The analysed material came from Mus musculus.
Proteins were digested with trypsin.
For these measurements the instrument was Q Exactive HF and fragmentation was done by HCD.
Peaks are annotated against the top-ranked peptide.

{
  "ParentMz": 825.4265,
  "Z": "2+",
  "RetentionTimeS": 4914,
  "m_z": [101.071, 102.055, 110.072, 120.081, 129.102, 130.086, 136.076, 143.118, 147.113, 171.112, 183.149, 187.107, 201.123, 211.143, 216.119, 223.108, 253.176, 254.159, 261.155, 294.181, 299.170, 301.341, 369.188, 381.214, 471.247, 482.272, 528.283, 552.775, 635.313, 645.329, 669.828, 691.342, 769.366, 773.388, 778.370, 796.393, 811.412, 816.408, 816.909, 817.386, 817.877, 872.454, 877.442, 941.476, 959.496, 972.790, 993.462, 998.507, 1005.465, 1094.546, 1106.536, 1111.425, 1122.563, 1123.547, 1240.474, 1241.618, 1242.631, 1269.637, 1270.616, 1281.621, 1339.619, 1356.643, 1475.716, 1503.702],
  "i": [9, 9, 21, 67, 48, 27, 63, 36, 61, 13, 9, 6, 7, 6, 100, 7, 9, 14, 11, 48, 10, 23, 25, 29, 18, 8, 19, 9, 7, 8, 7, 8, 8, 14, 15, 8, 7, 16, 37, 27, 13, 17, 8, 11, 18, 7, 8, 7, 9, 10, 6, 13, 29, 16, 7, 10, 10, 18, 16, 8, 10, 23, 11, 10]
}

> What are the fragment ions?
147.113 (y1), 294.181 (y2), 381.214 (y3), 528.283 (y4), 691.342 (y5), 778.370 (y6), 877.442 (y7), 254.159 (b2), 369.188 (b3), 482.272 (b4), 645.329 (b5), 773.388 (b6), 872.454 (b7), 959.496 (b8), 1122.563 (b9), 1269.637 (b10), 635.313 (b10²⁺), 1356.643 (b11), 1503.702 (b12), 129.102 (y1-H2O), 130.086 (y1-NH3), 1475.716 (y12-H2O), 941.476 (b8-H2O), 471.247 (b8-H2O²⁺), 552.775 (b9-H2O²⁺), 1339.619 (b11-NH3), 669.828 (b11-H2O²⁺), 816.408 (prec-H2O²⁺), 816.909 (prec-NH3²⁺), 187.107 (int(VS)), 101.071 (Imm-Q), 120.081 (Imm-F), 136.076 (Imm-Y)

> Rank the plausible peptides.
1) RPDIYQVSYFSFK [90%]